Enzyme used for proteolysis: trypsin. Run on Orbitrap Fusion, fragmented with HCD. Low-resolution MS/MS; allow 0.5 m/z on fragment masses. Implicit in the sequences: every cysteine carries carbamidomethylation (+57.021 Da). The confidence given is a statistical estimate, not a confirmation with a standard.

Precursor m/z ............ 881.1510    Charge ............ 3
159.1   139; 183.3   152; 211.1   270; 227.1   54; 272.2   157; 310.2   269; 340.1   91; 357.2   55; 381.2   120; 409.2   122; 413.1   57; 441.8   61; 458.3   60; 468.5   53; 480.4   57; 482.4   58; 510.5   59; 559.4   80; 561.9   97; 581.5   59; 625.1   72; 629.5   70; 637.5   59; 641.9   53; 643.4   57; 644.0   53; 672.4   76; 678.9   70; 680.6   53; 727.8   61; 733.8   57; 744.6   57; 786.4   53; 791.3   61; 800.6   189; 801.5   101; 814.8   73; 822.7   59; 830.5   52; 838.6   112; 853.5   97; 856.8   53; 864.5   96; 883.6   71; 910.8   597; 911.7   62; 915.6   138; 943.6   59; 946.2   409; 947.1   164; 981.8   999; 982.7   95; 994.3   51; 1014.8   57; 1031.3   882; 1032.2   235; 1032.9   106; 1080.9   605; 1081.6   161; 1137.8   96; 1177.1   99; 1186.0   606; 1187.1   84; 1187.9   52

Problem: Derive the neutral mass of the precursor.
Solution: 2640.431 Da. Working: subtract the proton mass 1.00728 from the m/z, then multiply by 3.

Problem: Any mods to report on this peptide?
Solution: Modifications to report: none.

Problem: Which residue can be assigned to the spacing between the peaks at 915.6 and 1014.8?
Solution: Delta = 99.2; match: valine (V) (residue mass 99.1).

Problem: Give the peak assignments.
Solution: b(2) at 159.1, b(3) at 272.2, y(9)++ at 458.3, b(5) at 482.4, y(5) at 559.4, b(13)++ at 561.9, b(6) at 581.5, y(6) at 672.4, b(7) at 680.6, y(8) at 800.6, y(8) iso1 at 801.5, b(17)++ at 814.8, y(16)++ at 853.5, y(18)++ at 910.8, y(9) at 915.6, y(19)++ at 946.2, y(20)++ at 981.8, y(10) at 1014.8, y(21)++ at 1031.3, y(22)++ at 1080.9, y(24)++ at 1186.0

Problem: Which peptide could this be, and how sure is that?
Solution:
1) SALPLVVAAGGGERDYAVDGAILTGLR | high

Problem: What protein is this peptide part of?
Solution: Beta-ketoacyl-ACP synthase (KEC54_26090, A0AAX3WDR4), residues 103 to 129; number of other genes with the same peptide: 2.